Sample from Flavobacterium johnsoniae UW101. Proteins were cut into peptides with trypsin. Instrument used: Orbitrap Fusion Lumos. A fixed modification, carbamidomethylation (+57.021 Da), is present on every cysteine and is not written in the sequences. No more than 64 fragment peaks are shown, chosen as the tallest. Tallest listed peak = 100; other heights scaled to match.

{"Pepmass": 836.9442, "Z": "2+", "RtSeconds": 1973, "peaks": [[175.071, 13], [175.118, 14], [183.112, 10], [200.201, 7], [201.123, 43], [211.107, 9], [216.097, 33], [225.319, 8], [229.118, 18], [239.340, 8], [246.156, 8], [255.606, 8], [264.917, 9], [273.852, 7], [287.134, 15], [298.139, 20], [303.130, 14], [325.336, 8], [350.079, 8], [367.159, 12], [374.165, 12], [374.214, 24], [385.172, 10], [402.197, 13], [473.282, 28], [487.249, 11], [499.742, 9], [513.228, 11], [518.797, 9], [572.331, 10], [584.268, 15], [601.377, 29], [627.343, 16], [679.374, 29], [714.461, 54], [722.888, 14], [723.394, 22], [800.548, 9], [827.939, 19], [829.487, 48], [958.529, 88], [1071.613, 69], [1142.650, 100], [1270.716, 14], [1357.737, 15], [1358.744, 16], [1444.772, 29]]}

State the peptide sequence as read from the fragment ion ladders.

The precursor ion at m/z 836.9442 carries charge 2+, so its neutral mass is 1671.874 Da.

y ions in order from the C-terminus, measured from water plus a proton (19.018):
y1 175.118: +156.100 = R
y2 246.156: +71.038 = A
y3 374.214: +128.058 = Q
y4 473.282: +99.068 = V
y5 601.377: +128.095 = K
y6 714.461: +113.084 = L/I
y7 829.487: +115.026 = D
y8 958.529: +129.042 = E
y9 1071.613: +113.084 = L/I
y10 1142.650: +71.037 = A
y11 1270.716: +128.066 = Q
y12 1357.737: +87.021 = S
y13 1444.772: +87.035 = S
MH+ minus the last y ion: 228.11 = a gap that could be D + L/I, or E + V, or M + P

Putting the steps together: (228.11 Da)SSQALEDLKVQAR. This is not a full sequence. L is written for L/I.

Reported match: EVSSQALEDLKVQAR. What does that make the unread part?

228.11 = EV (calculated 228.111)
Whole peptide: calculated 1671.879 Da, measured 1671.874.

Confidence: very strong
Peaks accounted for:
* 175.118 = y1
* 246.156 = y2
* 374.214 = y3
* 473.282 = y4
* 601.377 = y5
* 714.461 = y6
* 829.487 = y7
* 958.529 = y8
* 1071.613 = y9
* 1142.650 = y10
* 1270.716 = y11
* 1357.737 = y12
* 679.374 = y12^2+
* 1444.772 = y13
* 722.888 = y13^2+
* 229.118 = b2
* 627.343 = y11-17^2+
* 211.107 = b2-18
* 298.139 = b3-18
* 385.172 = b4-18
* 513.228 = b5-18
* 584.268 = b6-18
* 201.123 = a2
* 827.939 = precursor-18^2+
* 175.071 = internal SS
* 216.097 = internal SQ
* 287.134 = internal SQA
* 303.130 = internal SSQ
* 374.165 = internal SSQA
* 402.197 = internal VSSQ
* 723.394 = y13^2+ isotope
* 1358.744 = y12 isotope